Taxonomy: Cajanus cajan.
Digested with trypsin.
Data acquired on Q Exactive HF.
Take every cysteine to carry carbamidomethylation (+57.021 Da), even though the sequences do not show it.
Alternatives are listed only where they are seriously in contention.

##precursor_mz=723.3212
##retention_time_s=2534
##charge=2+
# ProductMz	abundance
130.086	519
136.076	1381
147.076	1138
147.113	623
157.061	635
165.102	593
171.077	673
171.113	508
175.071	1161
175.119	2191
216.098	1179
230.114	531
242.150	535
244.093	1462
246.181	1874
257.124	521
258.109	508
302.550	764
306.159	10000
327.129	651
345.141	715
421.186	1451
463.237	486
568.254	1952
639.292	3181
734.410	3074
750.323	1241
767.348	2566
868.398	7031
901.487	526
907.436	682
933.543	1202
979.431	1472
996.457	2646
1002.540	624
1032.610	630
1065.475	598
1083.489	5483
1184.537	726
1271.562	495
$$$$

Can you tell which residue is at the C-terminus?
R = arginine.

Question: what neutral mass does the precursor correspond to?
1444.628 Da, obtained as 2 × (m/z − 1.00728).

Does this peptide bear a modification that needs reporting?
None.

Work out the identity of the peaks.
147.08 a2
157.06 b2-H2O
175.07 b2
175.12 y1
216.10 SQ internal
230.11 QT internal
244.09 b3-H2O
306.16 y2
345.14 b4-H2O
421.19 y3
568.25 y4
639.29 y5
750.32 y6-NH3
767.35 y6
868.40 y7
979.43 y8-NH3
996.46 y8
1065.48 y9-H2O
1083.49 y9
1184.54 y10
1271.56 y11

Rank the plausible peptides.
SSSTSQTQAFDMR (prob. 99%)